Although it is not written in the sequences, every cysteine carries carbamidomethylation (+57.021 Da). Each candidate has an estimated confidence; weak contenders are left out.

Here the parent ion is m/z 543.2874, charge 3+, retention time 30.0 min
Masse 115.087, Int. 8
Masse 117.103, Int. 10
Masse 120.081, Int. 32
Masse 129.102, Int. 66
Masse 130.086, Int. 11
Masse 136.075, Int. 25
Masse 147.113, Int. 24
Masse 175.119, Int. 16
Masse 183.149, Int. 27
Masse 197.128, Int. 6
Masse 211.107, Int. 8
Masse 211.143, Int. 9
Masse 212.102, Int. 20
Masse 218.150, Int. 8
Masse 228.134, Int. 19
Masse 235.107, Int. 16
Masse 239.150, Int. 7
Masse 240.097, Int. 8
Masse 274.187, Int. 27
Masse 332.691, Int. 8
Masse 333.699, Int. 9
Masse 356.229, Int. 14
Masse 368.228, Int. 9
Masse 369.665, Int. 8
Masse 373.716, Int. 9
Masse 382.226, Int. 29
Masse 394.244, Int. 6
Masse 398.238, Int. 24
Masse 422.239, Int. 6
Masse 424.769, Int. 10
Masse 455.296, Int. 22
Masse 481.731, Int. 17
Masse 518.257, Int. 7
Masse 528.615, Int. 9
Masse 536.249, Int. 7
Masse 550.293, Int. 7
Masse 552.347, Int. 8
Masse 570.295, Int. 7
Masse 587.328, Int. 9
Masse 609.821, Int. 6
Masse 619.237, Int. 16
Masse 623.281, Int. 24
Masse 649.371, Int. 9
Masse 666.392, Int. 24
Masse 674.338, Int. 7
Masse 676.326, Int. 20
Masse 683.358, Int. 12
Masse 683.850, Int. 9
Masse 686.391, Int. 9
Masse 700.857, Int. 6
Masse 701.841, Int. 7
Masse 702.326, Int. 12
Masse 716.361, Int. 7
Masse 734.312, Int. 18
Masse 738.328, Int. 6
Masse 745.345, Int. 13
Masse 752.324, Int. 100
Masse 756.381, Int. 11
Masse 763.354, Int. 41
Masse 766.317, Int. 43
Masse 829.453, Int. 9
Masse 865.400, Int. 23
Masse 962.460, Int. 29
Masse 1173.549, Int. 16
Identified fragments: 147.113 y1 +K | 536.249 y4 +CTQ | 623.281 y5 +S | 752.324 y6 +E | 865.400 y7 +I | 962.460 y8 +P | 481.731 y8++ | 1173.549 y10 +PN | 700.857 y12++ +KV | 228.134 b2 +VQ | 356.229 b3 +K | 455.296 b4 +V | 552.347 b5 +P | 666.392 b6 +N | 333.699 b6++ | 382.226 b7++ +P | 129.102 y1-H2O | 130.086 y1-NH3 | 734.312 y6-H2O | 756.381 y13-NH3++ | 211.107 b2-NH3 | 649.371 b6-NH3 | 373.716 b7-NH3++ | 183.149 int PI-CO | 197.128 int VP | 211.143 int PI | 212.102 int PN | 422.239 int PNPI
Putative peptide: VQKVPNPIESCTQK (0.99)
Chemical formula: C69H118N20O23S; Calculated mass: 1626.8399 Da; Mass error: +0.3 ppm; Matched intensity: 54%; Bond coverage: 10 of 13; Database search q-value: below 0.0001; Protein: Aspartate--tRNA ligase, cytoplasmic (100122479, A0A7M7G7E5); Species: Nasonia vitripennis; Order taken from the database: V1-Q2, C11-Q13

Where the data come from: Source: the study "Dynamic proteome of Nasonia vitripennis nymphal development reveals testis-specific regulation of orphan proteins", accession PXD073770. Organism of origin: Nasonia vitripennis. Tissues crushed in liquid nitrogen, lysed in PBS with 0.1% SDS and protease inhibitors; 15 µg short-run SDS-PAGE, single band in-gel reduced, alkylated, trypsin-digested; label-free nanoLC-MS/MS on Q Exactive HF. Proteolysis was carried out with trypsin. Tandem mass spectra were obtained on Q Exactive HF.